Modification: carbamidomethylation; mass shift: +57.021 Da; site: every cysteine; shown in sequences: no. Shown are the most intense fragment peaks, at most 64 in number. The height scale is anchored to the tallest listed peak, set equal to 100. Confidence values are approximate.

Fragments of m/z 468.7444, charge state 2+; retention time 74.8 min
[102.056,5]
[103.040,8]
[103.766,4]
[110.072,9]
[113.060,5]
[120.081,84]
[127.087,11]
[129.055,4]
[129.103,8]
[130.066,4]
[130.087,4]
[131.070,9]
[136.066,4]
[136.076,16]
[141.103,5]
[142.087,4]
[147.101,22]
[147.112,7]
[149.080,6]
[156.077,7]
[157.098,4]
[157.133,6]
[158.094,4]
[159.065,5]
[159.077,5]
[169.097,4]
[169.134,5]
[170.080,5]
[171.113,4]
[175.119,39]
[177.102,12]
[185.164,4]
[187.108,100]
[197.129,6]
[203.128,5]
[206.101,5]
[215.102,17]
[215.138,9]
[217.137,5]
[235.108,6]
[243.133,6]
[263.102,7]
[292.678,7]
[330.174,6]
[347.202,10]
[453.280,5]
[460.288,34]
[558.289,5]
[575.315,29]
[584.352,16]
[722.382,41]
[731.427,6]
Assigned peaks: y1 +R at 175.119, y3 +TA at 347.202, y4 +I at 460.288, y5 +D at 575.315, y6 +F at 722.382, b2 +DV at 215.102, y1-NH3 at 158.094, y3-NH3 at 330.174, y5-NH3 at 558.289, a2 at 187.108, int(IT-H2O) at 197.129, int(IT) at 215.138, int(FD-CO) at 235.108, int(FD) at 263.102, imm. F at 120.081
Top hit: DVFDITAR
Estimated confidence: very strong
Modifications: none | Cleavages seen: 5 of 7 | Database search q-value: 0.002 | Neutral mass: 935.474 Da

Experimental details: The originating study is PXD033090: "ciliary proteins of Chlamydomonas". Sample organism: Chlamydomonas reinhardtii. Experimental condition: strain: 21gr (CC-1690, mt+); genotype: wild type; material: cilia. The digesting enzyme was trypsin. Mass spectrometer Q Exactive HF, fragmentation HCD.